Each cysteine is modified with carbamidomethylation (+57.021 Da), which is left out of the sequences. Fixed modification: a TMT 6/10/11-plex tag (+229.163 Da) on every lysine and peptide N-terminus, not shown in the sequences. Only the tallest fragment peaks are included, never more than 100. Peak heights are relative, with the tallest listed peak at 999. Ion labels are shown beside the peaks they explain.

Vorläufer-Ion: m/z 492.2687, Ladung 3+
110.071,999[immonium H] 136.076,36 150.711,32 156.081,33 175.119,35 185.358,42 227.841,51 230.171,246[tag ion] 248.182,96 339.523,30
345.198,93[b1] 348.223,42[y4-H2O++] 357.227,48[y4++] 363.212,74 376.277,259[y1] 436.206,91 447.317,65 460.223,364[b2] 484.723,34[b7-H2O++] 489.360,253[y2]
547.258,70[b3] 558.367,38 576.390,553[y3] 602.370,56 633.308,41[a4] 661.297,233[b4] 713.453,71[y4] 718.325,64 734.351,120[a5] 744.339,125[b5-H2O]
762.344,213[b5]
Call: DN(+0.98)SNTHSLK (99%)
Theoretical neutral mass: 1473.7829 Da
Precursor mass error: +0.9 ppm
Explained intensity: 84%
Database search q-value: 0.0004
Observed mass: 1473.784 Da

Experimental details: Sample organism: Homo sapiens. The study characterizes the vitreous proteome and phosphoproteome of patients with idiopathic epiretinal membrane, compared with patients with idiopathic macular hole as controls, to find fibrosis-related biomarkers and therapeutic targets. Samples were TMT-labelled and pooled, with parallel reaction monitoring used for verification. Proteolysis: trypsin. Mass spectrometer Orbitrap Exploris 480, fragmentation HCD.